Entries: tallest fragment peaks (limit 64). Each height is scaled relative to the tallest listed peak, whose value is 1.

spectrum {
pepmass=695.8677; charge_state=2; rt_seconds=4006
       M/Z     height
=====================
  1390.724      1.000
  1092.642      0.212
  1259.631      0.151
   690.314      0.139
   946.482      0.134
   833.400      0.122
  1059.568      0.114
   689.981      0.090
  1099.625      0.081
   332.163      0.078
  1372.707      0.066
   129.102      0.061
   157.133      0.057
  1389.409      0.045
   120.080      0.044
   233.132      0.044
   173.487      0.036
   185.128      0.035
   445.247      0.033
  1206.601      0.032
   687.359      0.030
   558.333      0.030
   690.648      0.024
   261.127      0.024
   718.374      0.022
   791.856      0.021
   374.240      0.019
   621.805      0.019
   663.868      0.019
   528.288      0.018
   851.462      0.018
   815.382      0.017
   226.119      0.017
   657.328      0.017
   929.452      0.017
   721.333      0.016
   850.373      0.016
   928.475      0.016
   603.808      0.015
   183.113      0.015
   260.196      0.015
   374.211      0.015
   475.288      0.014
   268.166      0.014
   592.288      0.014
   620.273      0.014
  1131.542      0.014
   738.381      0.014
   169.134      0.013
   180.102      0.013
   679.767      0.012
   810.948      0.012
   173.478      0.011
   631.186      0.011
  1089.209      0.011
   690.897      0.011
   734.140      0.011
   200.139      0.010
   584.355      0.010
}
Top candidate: ALM[Oxidation]ILDDQTNKL, near certain, 99%
Chemical formula: C59H103N15O21S
Theoretical neutral mass: 1389.7174 Da
Explained intensity: 63%
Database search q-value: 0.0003
Neutral mass: 1389.721 Da
Order taken from the database: A1-L2, D7-Q8
Fragment assignments: 157.133 -> a_2 | 185.128 -> b_2 | 260.196 -> y_2 | 268.166 -> b_3-64 | 332.163 -> b_3 | 374.211 -> LM[Oxidation]I internal | 374.240 -> y_3 | 445.247 -> b_4 | 475.288 -> y_4 | 558.333 -> b_5 | 603.808 -> y_10^2+ | 621.805 -> b_11-17^2+ | 663.868 -> prec-64^2+ | 687.359 -> prec-17^2+ | 718.374 -> y_6 | 815.382 -> y_7-18 | 833.400 -> y_7 | 928.475 -> y_8-18 | 929.452 -> y_8-17 | 946.482 -> y_8 | 1059.568 -> y_9 | 1131.542 -> b_10 | 1206.601 -> y_10 | 1259.631 -> b_11 | 1390.724 -> prec

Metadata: The biological source of the sample is Homo sapiens. Sample details: run type: fraction series; strain: SK-N-MC expressing HLA-A*02:01; material: cells; health: Ewing sarcoma; treatment: untreated; extract: HLA class I peptides (bb7.2 immunoprecipitation); fraction: 6. Peptides analyzed as is, no protease digest. Tandem mass spectra were obtained on Orbitrap Fusion.